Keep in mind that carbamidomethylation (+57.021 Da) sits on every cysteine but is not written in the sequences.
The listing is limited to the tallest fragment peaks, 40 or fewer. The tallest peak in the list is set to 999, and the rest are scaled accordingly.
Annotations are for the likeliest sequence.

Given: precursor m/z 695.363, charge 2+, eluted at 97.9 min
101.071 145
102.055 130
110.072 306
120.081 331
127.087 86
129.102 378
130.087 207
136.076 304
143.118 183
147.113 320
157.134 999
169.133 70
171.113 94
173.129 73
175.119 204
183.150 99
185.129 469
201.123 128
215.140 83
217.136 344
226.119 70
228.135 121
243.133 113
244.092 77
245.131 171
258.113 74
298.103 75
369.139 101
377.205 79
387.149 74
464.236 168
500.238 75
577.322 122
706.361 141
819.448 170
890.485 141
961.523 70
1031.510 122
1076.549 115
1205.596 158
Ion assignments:
| m/z | ion |
|---|---|
| 102.055 | immonium E |
| 129.102 | y1-H2O |
| 130.087 | y1-NH3 |
| 147.113 | y1 |
| 157.134 | a2 |
| 173.129 | internal LS-CO |
| 185.129 | b2 |
| 201.123 | internal LS |
| 215.140 | internal IE-CO |
| 243.133 | internal IE |
| 377.205 | y3 |
| 387.149 | internal EDAA |
| 464.236 | y4 |
| 500.238 | b5 |
| 577.322 | y5 |
| 706.361 | y6 |
| 819.448 | y7 |
| 890.485 | y8 |
| 961.523 | y9 |
| 1076.549 | y10 |
| 1205.596 | y11 |
Match: AIEDAALELSTEK 99%
Elemental formula: C59H100N14O24; Monoisotopic mass: 1388.7035 Da; Explained intensity: 59%; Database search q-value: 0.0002; Protein match: Intersectin-1 (itsn-1, A0A0K3AS36); Protein positions: 518-530; Taxon: Caenorhabditis elegans; Order taken from the database: A1-I2, T11-E12

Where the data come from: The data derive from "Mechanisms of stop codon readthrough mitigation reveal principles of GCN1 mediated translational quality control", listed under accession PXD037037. The study's record names Caenorhabditis elegans and Homo sapiens. Digestion of the proteins employed trypsin. The measurements used Q Exactive HF as the mass spectrometer and HCD for fragmentation.